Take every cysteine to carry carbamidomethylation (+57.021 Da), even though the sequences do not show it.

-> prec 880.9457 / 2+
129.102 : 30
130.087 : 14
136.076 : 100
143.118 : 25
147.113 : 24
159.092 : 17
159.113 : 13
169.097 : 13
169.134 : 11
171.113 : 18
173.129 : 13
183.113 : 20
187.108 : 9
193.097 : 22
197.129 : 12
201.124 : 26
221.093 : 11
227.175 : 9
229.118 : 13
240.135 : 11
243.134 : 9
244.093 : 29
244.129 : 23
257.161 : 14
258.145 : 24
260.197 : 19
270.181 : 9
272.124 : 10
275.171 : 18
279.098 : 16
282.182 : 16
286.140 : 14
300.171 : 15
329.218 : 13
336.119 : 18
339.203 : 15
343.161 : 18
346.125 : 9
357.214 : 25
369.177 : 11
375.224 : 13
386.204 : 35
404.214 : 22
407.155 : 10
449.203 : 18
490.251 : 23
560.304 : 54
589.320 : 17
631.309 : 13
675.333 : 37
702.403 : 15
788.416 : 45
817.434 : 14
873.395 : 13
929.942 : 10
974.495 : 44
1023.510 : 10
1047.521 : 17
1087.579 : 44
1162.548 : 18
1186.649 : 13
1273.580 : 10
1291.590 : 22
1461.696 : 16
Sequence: ISVGIEDTEDLVDDLK [0.99]
Modified residues: none
Chemical formula: C75H125N17O31
Calculated monoisotopic mass: 1759.8727 Da
Precursor error: +2.3 ppm
Share of listed intensity explained: 33%
Cleavages seen: 13 of 15
Precursor neutral mass: 1759.877 Da
Residues the ladder does not order: I1-S2, T8-E9
What each peak is: 129.102 y1-H2O | 201.124 b2 | 357.214 b4 | 147.113 y1 | 490.251 y4 | 244.129 int. SVG | 1291.590 y11 | 183.113 b2-H2O | 260.197 y2 | 1162.548 y10 | 589.320 y5 | 1047.521 y9 | 282.182 b3-H2O | 1461.696 y13 | 702.403 y6 | 339.203 b4-H2O | 130.087 y1-NH3 | 817.434 y7 | 173.129 a2 | 329.218 a4 | 375.224 y3 | 1273.580 y11-H2O | 270.181 int. VGI | 346.125 int. EDT

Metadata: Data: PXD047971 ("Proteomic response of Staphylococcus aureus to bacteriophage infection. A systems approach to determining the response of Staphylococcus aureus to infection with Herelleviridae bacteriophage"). This one is from Staphylococcus aureus. Sample details: strain: SA191REV (sequence type 239); material: cells; medium: LB. Protease: trypsin. Run on Q Exactive HF.